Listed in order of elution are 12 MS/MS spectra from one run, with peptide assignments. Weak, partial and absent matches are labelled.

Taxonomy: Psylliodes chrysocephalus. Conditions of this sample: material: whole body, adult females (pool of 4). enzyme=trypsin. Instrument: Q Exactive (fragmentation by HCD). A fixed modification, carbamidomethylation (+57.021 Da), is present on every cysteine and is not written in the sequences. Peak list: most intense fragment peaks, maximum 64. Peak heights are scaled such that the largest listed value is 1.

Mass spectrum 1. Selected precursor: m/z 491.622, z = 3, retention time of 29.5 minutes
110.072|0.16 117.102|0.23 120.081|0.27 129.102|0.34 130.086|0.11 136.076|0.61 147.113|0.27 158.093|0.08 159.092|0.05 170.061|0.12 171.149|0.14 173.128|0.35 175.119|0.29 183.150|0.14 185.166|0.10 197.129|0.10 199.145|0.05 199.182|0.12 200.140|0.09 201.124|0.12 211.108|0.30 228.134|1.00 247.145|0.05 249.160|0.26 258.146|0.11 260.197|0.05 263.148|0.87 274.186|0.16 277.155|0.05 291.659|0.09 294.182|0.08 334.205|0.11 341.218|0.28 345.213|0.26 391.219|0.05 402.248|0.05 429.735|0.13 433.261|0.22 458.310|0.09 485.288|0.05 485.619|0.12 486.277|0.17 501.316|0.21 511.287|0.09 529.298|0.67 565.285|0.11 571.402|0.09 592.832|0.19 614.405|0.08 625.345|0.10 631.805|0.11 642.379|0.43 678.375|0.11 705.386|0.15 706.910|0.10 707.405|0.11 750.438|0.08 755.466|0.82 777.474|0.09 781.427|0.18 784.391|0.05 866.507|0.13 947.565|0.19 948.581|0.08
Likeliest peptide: RRPDGIYIVNLR as its M+1 isotope
Certainty: confident
Ions assigned:
y1 175.12
y3 402.25
y4 501.32
y5 614.41
y6 777.47
y8 947.57
b4^2+ 263.15
b5^2+ 291.66
b7^2+ 429.74
b8^2+ 486.28
b10^2+ 592.83
y1-NH3 158.09
b5-NH3 565.29
b6-NH3 678.38
parent-H2O^3+ 485.29
parent-NH3^3+ 485.62
imm. Y 136.08

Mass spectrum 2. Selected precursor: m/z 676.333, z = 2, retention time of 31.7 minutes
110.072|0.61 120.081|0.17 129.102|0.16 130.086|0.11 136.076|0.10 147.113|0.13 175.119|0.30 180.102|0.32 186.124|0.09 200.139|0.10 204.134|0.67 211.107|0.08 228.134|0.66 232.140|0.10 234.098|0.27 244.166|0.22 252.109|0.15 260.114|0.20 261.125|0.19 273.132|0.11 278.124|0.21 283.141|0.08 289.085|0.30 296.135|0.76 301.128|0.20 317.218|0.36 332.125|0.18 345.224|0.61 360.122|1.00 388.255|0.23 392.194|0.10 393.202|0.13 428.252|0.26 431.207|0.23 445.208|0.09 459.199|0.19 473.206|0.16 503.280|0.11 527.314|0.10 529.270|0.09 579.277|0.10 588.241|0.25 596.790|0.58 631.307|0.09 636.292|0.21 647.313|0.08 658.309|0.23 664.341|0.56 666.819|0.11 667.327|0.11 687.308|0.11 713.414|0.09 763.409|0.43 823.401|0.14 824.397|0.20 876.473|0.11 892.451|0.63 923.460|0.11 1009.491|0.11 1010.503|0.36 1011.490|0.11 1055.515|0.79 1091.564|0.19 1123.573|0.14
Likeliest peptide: GTHYEVGFDIGR as its M+1 isotope
Certainty: probable
Ions assigned:
y1 175.12
y2 232.14
y3 345.22
y6 664.34
y7 763.41
y8 892.45
y9 1055.52
y10^2+ 596.79
y11^2+ 647.31
b3 296.14
b4 459.20
b5 588.24
b6 687.31
b3-H2O 278.12
parent-H2O^2+ 666.82
int. HY 301.13
imm. H 110.07
imm. F 120.08
imm. Y 136.08

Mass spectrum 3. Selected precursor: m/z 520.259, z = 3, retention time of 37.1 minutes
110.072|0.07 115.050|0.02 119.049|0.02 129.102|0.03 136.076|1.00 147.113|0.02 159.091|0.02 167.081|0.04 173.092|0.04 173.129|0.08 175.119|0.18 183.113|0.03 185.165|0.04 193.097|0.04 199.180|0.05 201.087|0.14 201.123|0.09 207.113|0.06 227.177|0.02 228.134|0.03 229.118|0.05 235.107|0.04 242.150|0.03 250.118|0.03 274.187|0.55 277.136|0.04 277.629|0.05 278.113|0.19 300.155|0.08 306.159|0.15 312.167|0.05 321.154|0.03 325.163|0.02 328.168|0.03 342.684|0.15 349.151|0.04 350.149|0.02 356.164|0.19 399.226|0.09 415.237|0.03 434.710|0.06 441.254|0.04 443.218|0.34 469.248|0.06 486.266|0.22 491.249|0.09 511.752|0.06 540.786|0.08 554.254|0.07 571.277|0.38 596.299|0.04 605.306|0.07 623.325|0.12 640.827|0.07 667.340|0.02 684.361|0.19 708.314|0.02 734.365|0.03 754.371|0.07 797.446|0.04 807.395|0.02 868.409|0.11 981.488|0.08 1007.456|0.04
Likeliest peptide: GGYAEVLNMHPDVR as its M+1 isotope
Certainty: probable
Ions assigned:
y1 175.12
y2 274.19
y4 486.27
y5 623.33
y5^2+ 312.17
y6 754.37
y7 868.41
y7^2+ 434.71
y8 981.49
y8^2+ 491.25
y9^2+ 540.79
y10^2+ 605.31
y11^2+ 640.83
b2 115.05
b3 278.11
b4 349.15
y10-H2O^2+ 596.30
a3 250.12
a4 321.15
int. AE-CO 173.09
int. AE 201.09
int. EV-CO 201.12
int. YA-CO 207.11
int. LN 228.13
int. EV 229.12
int. YA 235.11
int. AEV 300.16
imm. H 110.07
imm. Y 136.08

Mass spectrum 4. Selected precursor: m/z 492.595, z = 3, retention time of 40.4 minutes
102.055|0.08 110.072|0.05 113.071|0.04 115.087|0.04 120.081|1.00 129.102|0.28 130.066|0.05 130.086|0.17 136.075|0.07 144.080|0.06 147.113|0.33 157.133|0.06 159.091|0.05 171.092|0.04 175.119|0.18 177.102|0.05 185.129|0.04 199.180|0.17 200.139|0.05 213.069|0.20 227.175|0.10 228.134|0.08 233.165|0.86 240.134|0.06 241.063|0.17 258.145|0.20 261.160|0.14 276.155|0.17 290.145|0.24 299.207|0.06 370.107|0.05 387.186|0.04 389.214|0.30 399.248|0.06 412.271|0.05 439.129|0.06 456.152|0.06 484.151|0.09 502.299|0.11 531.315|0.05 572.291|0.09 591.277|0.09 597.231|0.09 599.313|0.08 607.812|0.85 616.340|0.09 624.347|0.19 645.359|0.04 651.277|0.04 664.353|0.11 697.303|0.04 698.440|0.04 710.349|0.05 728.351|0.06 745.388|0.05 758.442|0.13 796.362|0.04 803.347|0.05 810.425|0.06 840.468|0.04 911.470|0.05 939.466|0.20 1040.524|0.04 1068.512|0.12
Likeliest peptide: FIAALRPDWEEK as its M+1 isotope
Certainty: confident
Ions assigned:
y1 147.11
y2 276.16
y4 591.28
y9^2+ 572.29
y10^2+ 607.81
y11^2+ 664.35
b2 261.16
y1-H2O 129.10
y1-NH3 130.09
y2-H2O 258.15
y2-NH3^2+ 130.07
y3-H2O 387.19
a2 233.17
int. IA-CO 157.13
int. IA 185.13
imm. E 102.06
imm. F 120.08
imm. W 159.09

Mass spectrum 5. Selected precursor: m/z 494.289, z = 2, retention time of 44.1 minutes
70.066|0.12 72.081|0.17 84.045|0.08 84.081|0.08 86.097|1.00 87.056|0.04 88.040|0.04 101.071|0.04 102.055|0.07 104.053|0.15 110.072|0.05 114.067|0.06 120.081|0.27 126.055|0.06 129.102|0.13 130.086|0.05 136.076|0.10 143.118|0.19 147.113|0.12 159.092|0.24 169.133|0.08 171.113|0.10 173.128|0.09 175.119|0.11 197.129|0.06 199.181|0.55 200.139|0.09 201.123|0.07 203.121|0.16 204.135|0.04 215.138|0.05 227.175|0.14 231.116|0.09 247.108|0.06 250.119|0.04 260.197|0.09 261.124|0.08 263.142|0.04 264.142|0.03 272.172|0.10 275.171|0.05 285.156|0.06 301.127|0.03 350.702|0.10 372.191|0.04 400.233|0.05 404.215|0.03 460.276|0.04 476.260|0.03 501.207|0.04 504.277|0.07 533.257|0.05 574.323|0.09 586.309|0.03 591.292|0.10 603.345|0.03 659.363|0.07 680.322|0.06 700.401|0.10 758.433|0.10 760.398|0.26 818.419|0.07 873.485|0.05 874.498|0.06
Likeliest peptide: LLWNAELK as its M+1 isotope
Certainty: confident
Ions assigned:
y1 147.11
y2 260.20
y4 460.28
y5 574.32
y6 760.40
y7 873.49
b2 227.18
y1-H2O 129.10
y1-NH3 130.09
y6-NH3^2+ 372.19
a2 199.18
int. WNAE 501.21
imm. E-H2O 84.05
imm. K-NH3 84.08
imm. L/I 86.10
imm. N 87.06
imm. E 102.06
imm. W 159.09

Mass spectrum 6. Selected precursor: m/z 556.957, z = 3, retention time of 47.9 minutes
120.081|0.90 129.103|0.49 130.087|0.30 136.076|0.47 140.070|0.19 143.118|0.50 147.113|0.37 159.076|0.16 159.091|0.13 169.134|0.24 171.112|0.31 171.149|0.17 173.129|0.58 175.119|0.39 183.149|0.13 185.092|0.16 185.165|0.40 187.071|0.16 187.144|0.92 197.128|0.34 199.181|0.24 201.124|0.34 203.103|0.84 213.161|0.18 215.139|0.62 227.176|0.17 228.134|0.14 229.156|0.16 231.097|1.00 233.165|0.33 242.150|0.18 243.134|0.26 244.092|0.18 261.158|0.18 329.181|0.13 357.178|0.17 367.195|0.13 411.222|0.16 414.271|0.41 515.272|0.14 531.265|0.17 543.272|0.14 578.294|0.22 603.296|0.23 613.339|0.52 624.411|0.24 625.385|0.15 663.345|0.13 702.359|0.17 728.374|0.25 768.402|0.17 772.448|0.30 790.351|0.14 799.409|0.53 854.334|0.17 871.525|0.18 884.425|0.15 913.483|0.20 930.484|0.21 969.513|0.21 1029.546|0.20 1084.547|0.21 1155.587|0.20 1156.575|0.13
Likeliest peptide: TEIGIAN[+0.9840]GIAFDYKR
Certainty: probable
Ions assigned:
y1 175.12
y5 728.37
y6 799.41
y8 969.51
y9 1084.55
y10 1155.59
y10^2+ 578.29
y12^2+ 663.35
b2 231.10
a2 203.10
int. GIA 242.15
int. AN[+0.9840]G 244.09
int. GIAN[+0.9840] 357.18
imm. F 120.08
imm. Y 136.08

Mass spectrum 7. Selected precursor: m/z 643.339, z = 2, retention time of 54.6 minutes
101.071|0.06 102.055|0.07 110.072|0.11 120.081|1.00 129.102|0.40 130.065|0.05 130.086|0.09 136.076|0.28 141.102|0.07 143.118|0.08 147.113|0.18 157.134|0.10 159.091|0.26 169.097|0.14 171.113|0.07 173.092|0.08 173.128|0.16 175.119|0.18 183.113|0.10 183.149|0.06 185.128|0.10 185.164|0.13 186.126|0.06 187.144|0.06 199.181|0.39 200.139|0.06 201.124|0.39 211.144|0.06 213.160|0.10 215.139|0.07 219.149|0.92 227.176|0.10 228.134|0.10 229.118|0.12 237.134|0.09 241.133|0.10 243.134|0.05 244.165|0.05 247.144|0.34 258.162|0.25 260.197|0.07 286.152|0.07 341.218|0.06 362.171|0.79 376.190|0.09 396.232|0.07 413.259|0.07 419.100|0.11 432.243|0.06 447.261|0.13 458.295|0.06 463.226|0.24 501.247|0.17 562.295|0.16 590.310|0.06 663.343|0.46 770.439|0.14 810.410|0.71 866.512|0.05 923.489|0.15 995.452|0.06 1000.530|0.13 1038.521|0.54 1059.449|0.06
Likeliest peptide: FVDIFTVSSNR as its M+1 isotope
Certainty: probable
Ions assigned:
y1 175.12
y3 376.19
y4 463.23
y5 562.30
y6 663.34
y7 810.41
y8 923.49
y9 1038.52
b2 247.14
b3 362.17
a2 219.15
int. TV-CO 173.13
int. TV-H2O 183.11
int. TV 201.12
int. DI 229.12
imm. F 120.08

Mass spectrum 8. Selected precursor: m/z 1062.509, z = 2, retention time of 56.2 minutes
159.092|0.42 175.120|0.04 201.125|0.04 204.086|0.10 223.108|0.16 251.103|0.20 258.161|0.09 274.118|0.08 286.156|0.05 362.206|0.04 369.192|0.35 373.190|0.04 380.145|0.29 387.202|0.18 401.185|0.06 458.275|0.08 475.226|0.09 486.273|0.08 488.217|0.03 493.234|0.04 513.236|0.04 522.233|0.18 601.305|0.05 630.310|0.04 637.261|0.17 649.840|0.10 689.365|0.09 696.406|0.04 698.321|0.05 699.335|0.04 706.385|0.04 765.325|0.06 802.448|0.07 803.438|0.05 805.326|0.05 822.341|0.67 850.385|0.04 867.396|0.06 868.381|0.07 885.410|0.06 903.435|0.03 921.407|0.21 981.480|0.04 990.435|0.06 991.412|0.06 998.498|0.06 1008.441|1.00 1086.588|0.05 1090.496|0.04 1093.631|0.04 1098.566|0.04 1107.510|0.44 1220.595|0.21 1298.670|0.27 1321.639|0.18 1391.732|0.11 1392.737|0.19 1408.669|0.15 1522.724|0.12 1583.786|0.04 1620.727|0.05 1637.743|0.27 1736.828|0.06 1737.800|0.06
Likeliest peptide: LSWVDNSTLVSVGQDCNTK as its M+1 isotope
Certainty: confident
Ions assigned:
y3 362.21
y4 522.23
y5 637.26
y6 765.33
y7 822.34
y8 921.41
y9 1008.44
y10 1107.51
y11 1220.60
y12 1321.64
y13 1408.67
y14 1522.72
y15 1637.74
y16 1736.83
b2 201.13
b3 387.20
b4 486.27
b5 601.31
b8 903.44
y7-NH3 805.33
y9-H2O 990.44
y9-NH3 991.41
y10-NH3 1090.50
y15-NH3 1620.73
b3-H2O 369.19
b6-NH3 698.32
b8-H2O 885.41
b9-H2O 998.50
b10-NH3 1098.57
b15-H2O 1583.79
a4 458.28
int. WV-CO 258.16
int. SW 274.12
int. WV 286.16
int. SWV 373.19
int. WVD 401.19
int. SWVD 488.22
imm. W 159.09

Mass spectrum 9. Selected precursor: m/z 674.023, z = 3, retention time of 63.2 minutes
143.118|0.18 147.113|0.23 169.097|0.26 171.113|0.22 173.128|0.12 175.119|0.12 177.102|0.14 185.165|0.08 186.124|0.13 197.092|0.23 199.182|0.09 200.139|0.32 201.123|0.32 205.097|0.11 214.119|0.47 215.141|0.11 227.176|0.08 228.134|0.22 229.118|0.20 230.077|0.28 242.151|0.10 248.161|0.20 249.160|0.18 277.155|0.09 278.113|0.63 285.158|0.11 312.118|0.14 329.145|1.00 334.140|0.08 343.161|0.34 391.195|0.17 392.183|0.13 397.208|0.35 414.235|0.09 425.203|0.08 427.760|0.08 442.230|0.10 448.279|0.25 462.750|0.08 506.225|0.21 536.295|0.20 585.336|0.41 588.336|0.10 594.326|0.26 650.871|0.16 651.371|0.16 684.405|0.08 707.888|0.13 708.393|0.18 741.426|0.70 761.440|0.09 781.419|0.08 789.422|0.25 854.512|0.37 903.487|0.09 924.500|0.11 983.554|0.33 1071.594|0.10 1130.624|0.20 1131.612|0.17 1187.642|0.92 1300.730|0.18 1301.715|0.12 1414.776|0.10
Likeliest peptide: VNDLYNIGFEIGVHSITK as its M+1 isotope
Certainty: confident
Ions assigned:
y1 147.11
y2 248.16
y4 448.28
y5 585.34
y6 684.41
y7 741.43
y8 854.51
y8^2+ 427.76
y9 983.55
y10 1130.62
y11 1187.64
y11^2+ 594.33
y12 1300.73
y12^2+ 650.87
y13 1414.78
y13^2+ 707.89
y14^2+ 789.42
b2 214.12
b3 329.15
b4 442.23
b2-NH3 197.09
b3-NH3 312.12
b4-NH3 425.20
a2 186.12
a4 414.24
int. IG-CO 143.12
int. IG 171.11
int. SI-CO 173.13
int. GF-CO 177.10
int. NI-CO 200.14
int. SI 201.12
int. GF 205.10
int. IT 215.14
int. NI 228.13
int. DL 229.12
int. ND 230.08
int. LY-CO 249.16
int. LY 277.16
int. YN 278.11
int. NIG 285.16
int. GFE 334.14
int. NDL 343.16
int. LYN 391.20
int. DLY 392.18
int. NDLY 506.23
y12^2+ isotope 651.37
y13^2+ isotope 708.39

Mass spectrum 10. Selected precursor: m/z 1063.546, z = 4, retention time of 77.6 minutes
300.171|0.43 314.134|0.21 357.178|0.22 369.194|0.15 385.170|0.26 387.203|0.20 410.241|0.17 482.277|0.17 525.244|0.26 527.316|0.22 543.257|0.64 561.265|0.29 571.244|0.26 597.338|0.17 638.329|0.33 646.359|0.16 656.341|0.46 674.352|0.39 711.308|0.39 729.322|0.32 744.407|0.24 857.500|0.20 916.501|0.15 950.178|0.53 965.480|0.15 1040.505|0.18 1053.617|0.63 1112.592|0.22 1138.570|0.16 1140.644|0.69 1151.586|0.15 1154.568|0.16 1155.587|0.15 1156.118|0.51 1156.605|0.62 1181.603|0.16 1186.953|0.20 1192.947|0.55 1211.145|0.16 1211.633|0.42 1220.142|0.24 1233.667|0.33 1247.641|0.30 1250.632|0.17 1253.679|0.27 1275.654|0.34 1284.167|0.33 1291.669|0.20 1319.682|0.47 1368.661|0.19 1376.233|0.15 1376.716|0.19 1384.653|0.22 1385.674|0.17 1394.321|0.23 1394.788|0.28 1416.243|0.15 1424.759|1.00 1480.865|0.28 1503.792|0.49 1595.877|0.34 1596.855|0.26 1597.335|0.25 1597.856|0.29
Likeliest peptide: WISSSIPESAWGTPLAQQSSAAYHVN[+0.9840]NLLSPVLFHEALK as its M+1 isotope
Certainty: likely
Lower-ranked matches: WISSSIPESAWGTPLAQQSSAAYHVNN[+0.9840]LLSPVLFHEALK as its M+1 isotope, unlikely
Ions assigned, taking the likeliest candidate:
y5 597.34
y6 744.41
y7 857.50
y9 1053.62
y9^2+ 527.32
y10 1140.64
y13 1480.87
y14 1595.88
y16^2+ 916.50
y20^2+ 1112.59
y21^2+ 1156.12
y22^2+ 1220.14
y23^2+ 1284.17
y24^2+ 1319.68
y25^2+ 1376.23
y26^2+ 1424.76
y26^3+ 950.18
y28^2+ 1503.79
y29^2+ 1596.86
y33^3+ 1192.95
b2 300.17
b3 387.20
b5 561.27
b6 674.35
b26^2+ 1385.67
y22-H2O^2+ 1211.15
y22-NH3^2+ 1211.63
y23-NH3^2+ 1275.65
y26-NH3^2+ 1416.24
b3-H2O 369.19
b5-H2O 543.26
b6-H2O 656.34
b10-H2O 1040.51
b13-H2O 1384.65
a6 646.36
int. PES 314.13
int. PESA 385.17
int. PLAQ 410.24

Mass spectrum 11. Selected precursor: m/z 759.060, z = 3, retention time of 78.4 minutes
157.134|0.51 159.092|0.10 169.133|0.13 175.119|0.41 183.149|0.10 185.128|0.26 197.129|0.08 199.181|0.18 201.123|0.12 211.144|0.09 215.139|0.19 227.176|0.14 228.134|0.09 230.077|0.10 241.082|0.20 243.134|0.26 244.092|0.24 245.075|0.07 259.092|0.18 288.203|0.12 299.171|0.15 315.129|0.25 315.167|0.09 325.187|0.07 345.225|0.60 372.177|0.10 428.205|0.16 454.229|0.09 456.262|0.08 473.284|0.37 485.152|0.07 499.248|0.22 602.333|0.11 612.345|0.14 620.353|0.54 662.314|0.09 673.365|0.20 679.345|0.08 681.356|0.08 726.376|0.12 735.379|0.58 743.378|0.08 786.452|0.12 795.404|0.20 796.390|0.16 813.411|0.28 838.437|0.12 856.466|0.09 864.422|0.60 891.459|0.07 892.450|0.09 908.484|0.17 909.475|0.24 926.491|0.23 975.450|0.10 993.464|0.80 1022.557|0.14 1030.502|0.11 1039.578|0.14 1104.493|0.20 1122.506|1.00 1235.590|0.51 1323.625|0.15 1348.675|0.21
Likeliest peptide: AINEALNSLLIEEEDFQGLR as its M+1 isotope
Certainty: confident
Ions assigned:
y1 175.12
y2 288.20
y3 345.23
y4 473.28
y5 620.35
y6 735.38
y7 864.42
y8 993.46
y9 1122.51
y10 1235.59
y11 1348.68
b2 185.13
b3 299.17
b5 499.25
b7 726.38
b8 813.41
b9 926.49
b10 1039.58
y4-NH3 456.26
y8-H2O 975.45
y9-H2O 1104.49
b8-H2O 795.40
b8-NH3 796.39
b9-H2O 908.48
b9-NH3 909.48
b10-NH3 1022.56
a2 157.13
int. LL-CO 199.18
int. SL 201.12
int. IE-CO 215.14
int. LL 227.18
int. IN 228.13
int. EE-H2O 241.08
int. IE 243.13
int. NE 244.09
int. ED 245.08
int. EE 259.09
int. NEA 315.13
int. LNS 315.17
int. IEE 372.18

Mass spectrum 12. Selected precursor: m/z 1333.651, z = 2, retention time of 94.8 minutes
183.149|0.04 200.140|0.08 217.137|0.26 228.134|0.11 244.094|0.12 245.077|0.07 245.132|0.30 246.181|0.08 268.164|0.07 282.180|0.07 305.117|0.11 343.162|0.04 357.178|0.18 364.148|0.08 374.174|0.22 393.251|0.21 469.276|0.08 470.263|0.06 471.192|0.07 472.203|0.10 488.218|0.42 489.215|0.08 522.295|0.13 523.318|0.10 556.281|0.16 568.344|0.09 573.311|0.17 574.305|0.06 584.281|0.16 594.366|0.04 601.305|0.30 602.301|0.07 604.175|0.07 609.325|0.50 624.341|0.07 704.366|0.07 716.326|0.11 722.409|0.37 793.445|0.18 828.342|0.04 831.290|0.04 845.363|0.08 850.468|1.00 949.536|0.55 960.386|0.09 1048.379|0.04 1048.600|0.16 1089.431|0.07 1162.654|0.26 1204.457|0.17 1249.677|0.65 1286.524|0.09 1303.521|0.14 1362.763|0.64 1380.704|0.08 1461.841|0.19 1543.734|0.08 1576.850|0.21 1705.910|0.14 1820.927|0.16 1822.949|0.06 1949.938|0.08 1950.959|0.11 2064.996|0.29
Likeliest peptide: MLENIDEDEDVLSNVVGALSEFVK as its M+1 isotope
Certainty: confident
Ions assigned:
y2 246.18
y3 393.25
y4 522.30
y5 609.33
y6 722.41
y7 793.45
y8 850.47
y9 949.54
y10 1048.60
y11 1162.65
y12 1249.68
y13 1362.76
y14 1461.84
y15 1576.85
y16 1705.91
y17 1820.93
y18 1949.94
y19 2065.00
b2 245.13
b3 374.17
b4 488.22
b5 601.31
b6 716.33
b7 845.36
b8 960.39
b9 1089.43
b10 1204.46
b11 1303.52
b4-NH3 471.19
b5-NH3 584.28
b7-NH3 828.34
b11-NH3 1286.52
a2 217.14
int. NI-CO 200.14
int. NI 228.13
int. EN 244.09
int. DE 245.08
int. NID 343.16
int. LEN 357.18
int. SEF 364.15
int. LENI 470.26
int. ENID 472.20